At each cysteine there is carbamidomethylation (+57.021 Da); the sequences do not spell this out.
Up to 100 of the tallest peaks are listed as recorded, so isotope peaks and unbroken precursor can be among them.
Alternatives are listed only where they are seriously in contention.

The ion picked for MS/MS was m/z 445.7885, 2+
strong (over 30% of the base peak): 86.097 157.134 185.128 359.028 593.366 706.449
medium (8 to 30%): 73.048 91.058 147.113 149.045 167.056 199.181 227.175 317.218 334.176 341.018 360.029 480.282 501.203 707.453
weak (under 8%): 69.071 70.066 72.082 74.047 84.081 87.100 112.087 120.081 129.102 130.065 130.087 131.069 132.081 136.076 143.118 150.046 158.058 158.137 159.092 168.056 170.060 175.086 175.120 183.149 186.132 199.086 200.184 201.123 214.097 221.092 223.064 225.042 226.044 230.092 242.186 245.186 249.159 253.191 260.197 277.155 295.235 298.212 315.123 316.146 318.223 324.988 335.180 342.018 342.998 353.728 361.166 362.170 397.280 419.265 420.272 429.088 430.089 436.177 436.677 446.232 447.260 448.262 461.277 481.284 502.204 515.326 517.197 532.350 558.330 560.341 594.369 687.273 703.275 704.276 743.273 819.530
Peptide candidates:
1) ALILYGLK, 99%
PTMs: none; Theoretical neutral mass: 889.5637 Da; Precursor mass error: -1.4 ppm; Intensity explained: 64%; Backbone bonds with an ion: 7 of 7; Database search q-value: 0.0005; Protein: Hydroxylamine reductase (hcp, A0ABX6ELZ8); Neutral mass: 889.562 Da; Residues whose order the peaks leave open: none
Peak assignments: y1 (147.113), y2 (260.197), y3 (317.218), y4 (480.282), y5 (593.366), y6 (706.449), y6++ (353.728), y7 (819.530), b2 (185.128), b3 (298.212), y1-H2O (129.102), y1-NH3 (130.087), y2-H2O (242.186), a2 (157.134), int(LI-CO) (199.181), int(YG) (221.092), int(LI) (227.175), int(LY-CO) (249.159), int(LY) (277.155), int(LYG) (334.176), int(ILYG) (447.260), Imm-K-NH3 (84.081), Imm-L/I (86.097), Imm-Y (136.076), Imm-L/I 13C (87.100), a2 13C (158.137), b2 13C (186.132), int(LI-CO) 13C (200.184), y3 13C (318.223), int(LYG) 13C (335.180), int(ILYG) 13C (448.262), y4 13C (481.284), y5 13C (594.369), y6 13C (707.453)

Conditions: Derived from Methylocystis hydrogenophila. Sample details: strain: SC2; material: cells. Proteins were digested with trypsin. For these measurements the instrument was Q Exactive.